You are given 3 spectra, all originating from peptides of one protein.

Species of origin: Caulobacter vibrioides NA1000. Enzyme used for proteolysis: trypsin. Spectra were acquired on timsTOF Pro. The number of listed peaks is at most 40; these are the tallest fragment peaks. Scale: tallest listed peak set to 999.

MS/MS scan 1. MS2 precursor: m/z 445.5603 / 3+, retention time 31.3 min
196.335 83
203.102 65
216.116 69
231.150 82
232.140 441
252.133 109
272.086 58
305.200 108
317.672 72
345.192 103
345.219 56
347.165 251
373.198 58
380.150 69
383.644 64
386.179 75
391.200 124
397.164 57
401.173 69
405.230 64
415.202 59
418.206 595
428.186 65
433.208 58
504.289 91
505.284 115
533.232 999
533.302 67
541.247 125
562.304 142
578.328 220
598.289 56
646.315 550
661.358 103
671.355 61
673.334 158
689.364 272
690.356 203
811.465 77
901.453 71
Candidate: KFDLGQIDADGR
Match confidence: firm, 99%
Marked peaks:
232.140,y2
347.165,y3
418.206,y4
533.232,y5
646.315,y6
391.200,b3
504.289,b4
689.364,b6
401.173,y4-17
671.355,b6-18
433.208,FDLG internal

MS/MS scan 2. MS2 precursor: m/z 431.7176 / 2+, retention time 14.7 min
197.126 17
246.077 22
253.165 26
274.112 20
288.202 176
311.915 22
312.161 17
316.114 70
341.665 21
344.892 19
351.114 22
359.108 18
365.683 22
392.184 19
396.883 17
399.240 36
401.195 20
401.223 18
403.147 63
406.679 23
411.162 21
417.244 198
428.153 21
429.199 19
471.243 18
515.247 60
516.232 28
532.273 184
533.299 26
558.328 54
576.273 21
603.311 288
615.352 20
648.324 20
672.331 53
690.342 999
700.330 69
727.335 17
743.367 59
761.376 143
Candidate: TASADEIR
Match confidence: firm, 99%
Marked peaks:
288.202,y2
417.244,y3
532.273,y4
603.311,y5
690.342,y6
761.376,y7
399.240,y3-18
515.247,y4-17
672.331,y6-18
743.367,y7-18
316.114,ADE internal
403.147,SADE internal
429.199,ADEI internal

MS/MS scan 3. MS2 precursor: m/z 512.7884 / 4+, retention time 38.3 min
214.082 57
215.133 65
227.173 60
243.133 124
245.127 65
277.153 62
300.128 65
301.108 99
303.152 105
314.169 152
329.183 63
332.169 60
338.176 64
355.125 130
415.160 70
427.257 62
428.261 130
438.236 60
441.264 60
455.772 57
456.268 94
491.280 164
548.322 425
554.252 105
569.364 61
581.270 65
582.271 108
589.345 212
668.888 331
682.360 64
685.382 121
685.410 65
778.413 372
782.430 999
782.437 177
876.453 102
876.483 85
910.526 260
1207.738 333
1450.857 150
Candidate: GGQGDALIELAIKPHPIYR
Match confidence: firm, 99%
Marked peaks:
338.176,y2
548.322,y4
685.382,y5
782.430,y6
910.526,y7
455.772,y7^2
1207.738,y10
668.888,y11^2
300.128,b4
415.160,b5
581.270,b7-18
243.133,IE internal
277.153,IY internal
427.257,ALIE internal

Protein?
DnaJ-class molecular chaperone (CCNA_02860, A0A0H3CBN0).

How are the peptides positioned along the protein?
TASADEIR (14-21), KFDLGQIDADGR (64-75), GGQGDALIELAIKPHPIYR (199-217).

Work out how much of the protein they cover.
Together they cover 39 out of 314 residues (12%).